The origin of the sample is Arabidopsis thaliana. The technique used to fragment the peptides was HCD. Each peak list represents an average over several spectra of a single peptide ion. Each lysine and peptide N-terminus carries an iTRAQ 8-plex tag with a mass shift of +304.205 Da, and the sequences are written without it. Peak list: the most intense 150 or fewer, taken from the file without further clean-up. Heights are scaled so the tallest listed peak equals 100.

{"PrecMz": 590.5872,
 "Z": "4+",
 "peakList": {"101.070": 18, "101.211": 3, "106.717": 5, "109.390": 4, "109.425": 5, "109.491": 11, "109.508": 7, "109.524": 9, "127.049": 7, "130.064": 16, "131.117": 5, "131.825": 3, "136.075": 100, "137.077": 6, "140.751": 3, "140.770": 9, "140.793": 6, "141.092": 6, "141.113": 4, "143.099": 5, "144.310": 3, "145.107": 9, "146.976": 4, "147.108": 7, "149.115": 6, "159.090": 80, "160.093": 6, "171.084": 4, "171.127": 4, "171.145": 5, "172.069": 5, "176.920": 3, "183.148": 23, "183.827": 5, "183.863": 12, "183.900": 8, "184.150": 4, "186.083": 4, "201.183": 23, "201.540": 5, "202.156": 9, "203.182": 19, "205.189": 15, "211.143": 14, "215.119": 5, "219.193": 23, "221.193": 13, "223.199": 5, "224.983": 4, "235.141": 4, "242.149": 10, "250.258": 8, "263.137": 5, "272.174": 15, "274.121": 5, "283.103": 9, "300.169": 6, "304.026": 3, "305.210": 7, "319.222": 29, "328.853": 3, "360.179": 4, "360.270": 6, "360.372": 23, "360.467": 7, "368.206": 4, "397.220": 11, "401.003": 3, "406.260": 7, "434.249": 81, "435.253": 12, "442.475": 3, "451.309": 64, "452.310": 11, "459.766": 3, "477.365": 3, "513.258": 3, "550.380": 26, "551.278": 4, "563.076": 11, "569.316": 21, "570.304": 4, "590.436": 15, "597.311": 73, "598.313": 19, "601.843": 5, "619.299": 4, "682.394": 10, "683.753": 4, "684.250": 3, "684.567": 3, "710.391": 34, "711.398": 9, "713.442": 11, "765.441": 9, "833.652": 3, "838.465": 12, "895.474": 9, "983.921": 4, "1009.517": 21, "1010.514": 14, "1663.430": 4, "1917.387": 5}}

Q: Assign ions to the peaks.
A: 451.309 = y1 +K; 550.380 = y2 +V; 713.442 = y3 +Y; 434.249 = b1 +E; 597.311 = b2 +Y; 710.391 = b3 +L; 838.465 = b4 +Q; 895.474 = b5 +G; 1009.517 = b6 +N; 406.260 = a1; 569.316 = a2; 682.394 = a3; 172.069 = int GN; 183.148 = int PL-CO; 186.083 = int QG; 211.143 = int PL; 235.141 = int YV-CO; 242.149 = int LQ; 263.137 = int YV; 272.174 = int LW-CO; 300.169 = int LW; 397.220 = int PLW; 101.070 = imm. Q; 136.075 = imm. Y; 159.090 = imm. W; 305.210 = whole tag; 137.077 = imm. Y M+1; 160.093 = imm. W M+1; 435.253 = b1 M+1; 452.310 = y1 M+1; 598.313 = b2 M+1; 711.398 = b3 M+1; 1010.514 = b6 M+1

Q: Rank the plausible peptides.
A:
- EYLQGNPLWLQYVK (confidence 99%)